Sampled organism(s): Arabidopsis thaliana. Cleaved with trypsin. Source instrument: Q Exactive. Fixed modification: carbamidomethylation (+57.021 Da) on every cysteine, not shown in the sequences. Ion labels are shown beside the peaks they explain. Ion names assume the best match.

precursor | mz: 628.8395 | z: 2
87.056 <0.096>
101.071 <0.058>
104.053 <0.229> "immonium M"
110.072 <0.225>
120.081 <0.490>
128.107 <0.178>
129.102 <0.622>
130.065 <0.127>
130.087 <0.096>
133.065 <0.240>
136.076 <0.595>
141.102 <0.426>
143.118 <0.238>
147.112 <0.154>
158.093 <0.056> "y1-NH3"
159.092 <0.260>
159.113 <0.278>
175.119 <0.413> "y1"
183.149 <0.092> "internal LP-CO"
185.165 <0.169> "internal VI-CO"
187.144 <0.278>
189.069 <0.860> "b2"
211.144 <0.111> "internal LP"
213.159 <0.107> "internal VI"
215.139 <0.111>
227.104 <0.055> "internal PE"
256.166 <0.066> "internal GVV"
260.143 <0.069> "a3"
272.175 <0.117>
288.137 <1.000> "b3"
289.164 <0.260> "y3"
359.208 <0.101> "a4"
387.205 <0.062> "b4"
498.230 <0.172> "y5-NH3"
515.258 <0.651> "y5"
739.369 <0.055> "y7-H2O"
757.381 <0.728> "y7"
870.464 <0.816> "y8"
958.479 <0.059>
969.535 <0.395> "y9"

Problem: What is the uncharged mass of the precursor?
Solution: Multiplying (m/z − 1.00728) by 2 gives a neutral mass of 1255.664 Da.

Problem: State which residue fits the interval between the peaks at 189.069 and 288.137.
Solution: The spacing comes out at 99.068. That corresponds to valine (V), residue mass 99.068.

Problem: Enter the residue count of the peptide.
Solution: The peptide has 12 residues.

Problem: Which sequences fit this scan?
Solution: MGVVIELPEGGR
Est. probability: 99%